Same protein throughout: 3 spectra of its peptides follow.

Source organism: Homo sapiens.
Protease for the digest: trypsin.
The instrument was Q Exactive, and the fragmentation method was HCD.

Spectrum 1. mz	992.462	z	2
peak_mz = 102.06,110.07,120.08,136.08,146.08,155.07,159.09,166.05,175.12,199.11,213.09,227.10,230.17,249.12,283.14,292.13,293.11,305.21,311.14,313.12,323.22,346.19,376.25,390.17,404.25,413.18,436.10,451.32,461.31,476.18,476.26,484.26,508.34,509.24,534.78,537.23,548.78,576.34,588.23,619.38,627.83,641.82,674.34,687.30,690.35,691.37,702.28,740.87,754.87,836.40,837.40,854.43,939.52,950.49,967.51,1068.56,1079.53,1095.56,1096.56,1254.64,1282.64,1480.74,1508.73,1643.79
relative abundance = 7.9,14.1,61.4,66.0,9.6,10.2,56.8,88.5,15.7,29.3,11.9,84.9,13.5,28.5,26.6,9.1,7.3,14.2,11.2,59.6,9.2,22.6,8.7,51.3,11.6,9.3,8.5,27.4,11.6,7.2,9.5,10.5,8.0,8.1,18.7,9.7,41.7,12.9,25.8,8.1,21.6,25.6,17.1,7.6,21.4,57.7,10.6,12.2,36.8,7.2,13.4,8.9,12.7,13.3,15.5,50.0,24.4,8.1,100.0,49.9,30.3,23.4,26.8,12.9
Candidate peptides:
#1 [TMTpro]-RDDYLEWPEYFM[Oxidation] (confidence 99%)
Fragment assignments: 166.05 (y1 +M[Oxidation]); 313.12 (y2 +F); 476.18 (y3 +Y); 702.28 (y5 +PE); 461.31 (b1 +[TMTpro]-R); 576.34 (b2 +D); 691.37 (b3 +D); 854.43 (b4 +Y); 967.51 (b5 +L); 1096.56 (b6 +E); 548.78 (b6²⁺); 1282.64 (b7 +W); 641.82 (b7²⁺); 690.35 (b8²⁺ +P); 1508.73 (b9 +E); 754.87 (b9²⁺); 836.40 (b10²⁺ +Y); 249.12 (y2-CH4SO); 674.34 (b3-NH3); 837.40 (b4-NH3); 950.49 (b5-NH3); 1079.53 (b6-NH3); 939.52 (a5); 1068.56 (a6); 1254.64 (a7); 1480.74 (a9); 199.11 (int PE-CO); 227.10 (int PE); 283.14 (int YF-CO); 293.11 (int EY); 311.14 (int YF); 390.17 (int PEY); 413.18 (int EWP); 537.23 (int PEYF); 102.06 (imm(E)); 120.08 (imm(F)); 136.08 (imm(Y)); 159.09 (imm(W)); 305.21 (intact tag)

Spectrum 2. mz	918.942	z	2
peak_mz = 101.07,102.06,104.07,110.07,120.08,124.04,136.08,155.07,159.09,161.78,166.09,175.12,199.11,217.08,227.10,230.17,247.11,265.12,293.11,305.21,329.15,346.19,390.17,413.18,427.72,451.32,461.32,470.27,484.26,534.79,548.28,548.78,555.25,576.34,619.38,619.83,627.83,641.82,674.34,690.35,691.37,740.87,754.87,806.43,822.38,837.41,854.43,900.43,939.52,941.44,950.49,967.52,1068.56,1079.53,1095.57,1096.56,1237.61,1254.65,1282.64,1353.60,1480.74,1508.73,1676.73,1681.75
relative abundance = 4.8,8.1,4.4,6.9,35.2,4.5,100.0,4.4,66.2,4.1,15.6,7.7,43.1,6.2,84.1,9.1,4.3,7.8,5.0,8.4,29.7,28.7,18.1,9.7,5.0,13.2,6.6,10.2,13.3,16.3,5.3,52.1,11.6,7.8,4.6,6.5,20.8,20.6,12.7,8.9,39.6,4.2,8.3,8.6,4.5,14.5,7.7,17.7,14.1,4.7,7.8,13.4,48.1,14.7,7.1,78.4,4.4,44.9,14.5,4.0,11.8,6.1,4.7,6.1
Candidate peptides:
#1 [TMTpro]-RDDYLEWPEYF (confidence 99%)
Fragment assignments: 166.09 (y1 +F); 329.15 (y2 +Y); 555.25 (y4 +PE); 461.32 (b1 +[TMTpro]-R); 576.34 (b2 +D); 691.37 (b3 +D); 854.43 (b4 +Y); 967.52 (b5 +L); 484.26 (b5²⁺); 1096.56 (b6 +E); 548.78 (b6²⁺); 1282.64 (b7 +W); 641.82 (b7²⁺); 690.35 (b8²⁺ +P); 1508.73 (b9 +E); 754.87 (b9²⁺); 674.34 (b3-NH3); 837.41 (b4-NH3); 950.49 (b5-NH3); 1079.53 (b6-NH3); 939.52 (a5); 1068.56 (a6); 1254.65 (a7); 1480.74 (a9); 199.11 (int PE-CO); 227.10 (int PE); 265.12 (int EY-CO); 293.11 (int EY); 390.17 (int PEY); 413.18 (int EWP); 102.06 (imm(E)); 120.08 (imm(F)); 136.08 (imm(Y)); 159.09 (imm(W)); 305.21 (intact tag)

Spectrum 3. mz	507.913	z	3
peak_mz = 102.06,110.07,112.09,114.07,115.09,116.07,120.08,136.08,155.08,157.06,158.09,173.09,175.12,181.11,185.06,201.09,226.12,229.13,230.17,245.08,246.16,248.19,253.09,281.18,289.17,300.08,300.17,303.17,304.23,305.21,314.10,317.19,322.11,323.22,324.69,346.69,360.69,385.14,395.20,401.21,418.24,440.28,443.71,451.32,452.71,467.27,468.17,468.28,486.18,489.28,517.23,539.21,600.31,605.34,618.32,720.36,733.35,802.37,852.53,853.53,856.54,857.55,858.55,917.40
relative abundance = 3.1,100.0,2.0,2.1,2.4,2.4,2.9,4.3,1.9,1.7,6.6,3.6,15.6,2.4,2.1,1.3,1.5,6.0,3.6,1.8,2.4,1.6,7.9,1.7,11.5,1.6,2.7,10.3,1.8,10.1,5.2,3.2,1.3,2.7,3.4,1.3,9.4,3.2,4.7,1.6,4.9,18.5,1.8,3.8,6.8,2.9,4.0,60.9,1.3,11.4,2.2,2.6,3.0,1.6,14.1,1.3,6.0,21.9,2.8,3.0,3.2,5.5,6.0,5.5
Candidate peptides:
#1 [TMTpro]-YHDS[Dehydrated]DEATAAR (confidence 90%)
Fragment assignments: 175.12 (y1 +R); 246.16 (y2 +A); 317.19 (y3 +A); 418.24 (y4 +T); 489.28 (y5 +A); 618.32 (y6 +E); 733.35 (y7 +D); 802.37 (y8 +S[Dehydrated]); 917.40 (y9 +D); 468.28 (b1 +[TMTpro]-Y); 605.34 (b2 +H); 303.17 (b2²⁺); 720.36 (b3 +D); 360.69 (b3²⁺); 395.20 (b4²⁺ +S[Dehydrated]); 452.71 (b5²⁺ +D); 517.23 (b6²⁺ +E); 158.09 (y1-NH3); 229.13 (y2-NH3); 300.17 (y3-NH3); 401.21 (y4-NH3); 600.31 (y6-H2O); 443.71 (b5-H2O²⁺); 440.28 (a1); 155.08 (int AT-H2O); 157.06 (int DS[Dehydrated]-CO); 173.09 (int AT); 185.06 (int DS[Dehydrated]); 201.09 (int EA); 245.08 (int DE); 253.09 (int HD); 300.08 (int DS[Dehydrated]D); 314.10 (int S[Dehydrated]DE); 322.11 (int HDS[Dehydrated]); 385.14 (int S[Dehydrated]DEA); 102.06 (imm(E)); 110.07 (imm(H)); 112.09 (imm(R-NH3)); 136.08 (imm(Y)); 305.21 (intact tag)

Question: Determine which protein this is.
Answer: Deoxycytidylate deaminase (DCTD, P32321).

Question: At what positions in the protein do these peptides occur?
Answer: RDDYLEWPEYF (9-19), RDDYLEWPEYFM (9-20), YHDSDEATAAR (132-142).

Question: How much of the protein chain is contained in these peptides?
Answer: The sequence coverage is 23 of 178 residues, equal to 13%.